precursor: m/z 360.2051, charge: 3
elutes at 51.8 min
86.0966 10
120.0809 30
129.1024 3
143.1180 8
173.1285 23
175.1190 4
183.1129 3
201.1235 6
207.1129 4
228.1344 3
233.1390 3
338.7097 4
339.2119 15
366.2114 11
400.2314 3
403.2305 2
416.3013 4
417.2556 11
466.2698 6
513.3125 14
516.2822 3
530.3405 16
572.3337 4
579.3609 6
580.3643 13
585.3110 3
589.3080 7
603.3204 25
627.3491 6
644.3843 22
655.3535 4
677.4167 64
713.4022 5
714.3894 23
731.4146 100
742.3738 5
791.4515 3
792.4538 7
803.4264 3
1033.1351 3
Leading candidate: FSISNINRK
ID confidence: confident
PTMs: none
Theoretical neutral mass: 1077.5931 Da
Mass error: +0.4 ppm
Matched intensity: 60%
Cleavages seen: 5 of 8
Source protein: Thrombospondin-2 (Thbs2, Q03350)
Peptide ends: one end was not made by the enzyme
Residues the ladder does not order: S2-I3, N7-K9
Fragment assignments:
731.41: y6
120.08: F immonium
173.13: internal-SI-28
714.39: y6-17
644.38: y5
530.34: y4
513.31: y4-17
417.26: y3
366.21: y6(2+)
86.10: L/I immonium
201.12: internal-SI
466.27: y8(2+)
713.40: y6-18
207.11: a2
400.23: y3-17
183.11: internal-SI-18
228.13: internal-NI
129.10: y1-18

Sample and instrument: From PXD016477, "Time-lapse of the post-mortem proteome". The sample was taken from Mus musculus. Sample details: strain: CBB6F1; material: mandible (dentary); genotype: wild type; treatment: post-mortem at 21 °C; time: 24 h post-mortem. The digesting enzyme was trypsin. The instrument used was Q Exactive.